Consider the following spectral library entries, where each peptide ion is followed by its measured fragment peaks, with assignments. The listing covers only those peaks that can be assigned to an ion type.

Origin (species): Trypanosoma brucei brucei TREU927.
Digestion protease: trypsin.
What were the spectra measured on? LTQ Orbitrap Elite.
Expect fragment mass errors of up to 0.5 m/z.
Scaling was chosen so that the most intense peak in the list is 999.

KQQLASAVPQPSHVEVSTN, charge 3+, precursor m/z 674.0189
234.08	45	y2
285.16	32	b5++
321.16	128	y3
413.92	90	b8++
526.59	32	b10++
597.94	812	y11++
624.44	152	b18-H2O+++ or b18-NH3+++
727.59	147	b7
728.42	40	b7 isotope
762.03	48	y15++
801.22	181	b15++
826.58	374	b8
827.58	148	b8 isotope
850.67	999	b16++
885.05	85	b17-H2O++
893.96	207	b17++
935.74	153	b18-H2O++
944.85	680	b18++
969.65	31	y9
1194.68	78	y11
Match probability: 99%

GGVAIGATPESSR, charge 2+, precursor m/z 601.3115
257.23	107	a4
285.09	281	b4
370.24	235	a5
398.24	340	b5
455.32	146	b6
459.29	108	y9++
494.72	96	y10++
526.33	245	b7
557.33	91	y5-H2O
575.33	496	y5
576.44	93	y5 isotope
592.47	956	parent-H2O++
609.35	120	b8-H2O
627.39	191	b8
676.37	385	y6
747.42	217	y7
786.48	76	y8-H2O
804.44	999	y8
805.45	240	y8 isotope
917.54	191	y9
Match probability: 99%

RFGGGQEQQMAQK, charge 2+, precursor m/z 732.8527
257.29	148	y2-H2O
275.17	146	y2
344.15	176	b3-NH3
346.25	209	y3
477.39	265	y4
494.93	310	b9++
560.55	249	b10++
587.44	224	y5-H2O
595.97	329	b11++
603.42	216	b6
605.41	116	y5
724.30	999	parent-H2O++
860.44	378	b8
861.46	124	b8 isotope
988.57	581	b9
989.65	213	b9 isotope
990.58	280	y8
1119.49	606	b10
1120.58	266	b10 isotope
1190.53	602	b11
1318.83	353	b12
1319.72	277	b12 isotope
Match probability: 99%

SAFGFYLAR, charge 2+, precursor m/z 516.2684
159.06	27	b2
175.21	30	y1
246.23	61	y2
306.16	124	b3
345.28	45	b4-H2O
359.30	80	y3
363.27	70	b4
437.36	999	y7++
473.00	29	y8++
482.32	33	a5
492.19	135	b5-H2O
507.17	163	parent-H2O++
522.34	242	y4
523.40	53	y4 isotope
655.37	41	b6-H2O
669.45	152	y5
670.56	37	y5 isotope
726.47	381	y6
727.51	128	y6 isotope
786.45	23	b7
873.55	219	y7
874.62	56	y7 isotope
Match probability: 99%

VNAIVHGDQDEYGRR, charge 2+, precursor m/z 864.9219
285.12	103	b3
551.31	201	y4
616.97	144	y10++
634.38	202	b6
635.36	106	b6 isotope
662.40	165	y5-H2O
666.53	113	y11++
680.38	523	y5
681.42	173	y5 isotope
691.42	90	b7
749.42	228	y13-H2O++
758.65	148	y13++
789.45	91	b8-NH3
806.42	999	b8
807.46	312	b8 isotope
856.08	535	parent-H2O++
905.46	276	y7-H2O
923.46	512	y7
924.45	179	y7 isotope
1049.51	614	b10
1050.48	286	b10 isotope
1078.55	134	y9-NH3
1178.58	144	b11
1179.56	118	b11 isotope
1215.51	132	y10-NH3
1554.76	218	b14
1555.81	138	b14 isotope
Match probability: 99%